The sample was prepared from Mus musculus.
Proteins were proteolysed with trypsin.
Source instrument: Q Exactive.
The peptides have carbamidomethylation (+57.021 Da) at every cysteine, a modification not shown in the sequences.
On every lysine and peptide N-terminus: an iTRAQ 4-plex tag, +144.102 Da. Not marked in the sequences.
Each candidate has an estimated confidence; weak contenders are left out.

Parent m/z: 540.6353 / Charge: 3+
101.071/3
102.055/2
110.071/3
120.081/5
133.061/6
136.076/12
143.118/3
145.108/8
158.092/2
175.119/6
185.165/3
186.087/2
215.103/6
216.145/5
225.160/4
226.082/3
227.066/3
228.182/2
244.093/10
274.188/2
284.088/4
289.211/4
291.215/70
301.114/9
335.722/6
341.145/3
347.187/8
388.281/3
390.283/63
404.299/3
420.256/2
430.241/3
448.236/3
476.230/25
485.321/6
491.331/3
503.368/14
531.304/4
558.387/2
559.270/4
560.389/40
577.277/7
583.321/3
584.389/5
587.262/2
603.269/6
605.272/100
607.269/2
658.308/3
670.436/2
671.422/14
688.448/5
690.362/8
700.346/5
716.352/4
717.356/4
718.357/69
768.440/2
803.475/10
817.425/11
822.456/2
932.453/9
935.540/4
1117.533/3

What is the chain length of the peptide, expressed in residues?
The peptide has 12 residues.

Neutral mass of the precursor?
The neutral mass is 1618.884 Da, from (m/z − 1.00728) × 3.

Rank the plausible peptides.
{"AMEELVDQGLVK": "99%"}

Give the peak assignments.
- 101.071: imm. Q
- 102.055: imm. E
- 145.108: whole tag
- 158.092: int QG-CO
- 186.087: int QG
- 215.103: int VD
- 216.145: b1
- 244.093: int DQ
- 274.188: y1-NH3
- 291.215: y1
- 301.114: int DQG
- 347.187: b2
- 390.283: y2
- 448.236: a3
- 476.230: b3
- 503.368: y3
- 560.389: y4
- 577.277: a4
- 587.262: b4-H2O
- 605.272: b4
- 671.422: y5-NH3
- 688.448: y5
- 690.362: a5
- 700.346: b5-H2O
- 718.357: b5
- 803.475: y6
- 817.425: b6
- 932.453: b7
- 1117.533: b9

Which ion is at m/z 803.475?
Peak m/z 803.475 -> y6: the last 6 residues (DQGLVK), charge 1+.

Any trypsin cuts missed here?
Count: 0.

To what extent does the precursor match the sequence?
Calculated m/z: 540.6354; error: -0.2 ppm.

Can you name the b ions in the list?
b1, b2, b3, b4, b5, b6, b7 and b9.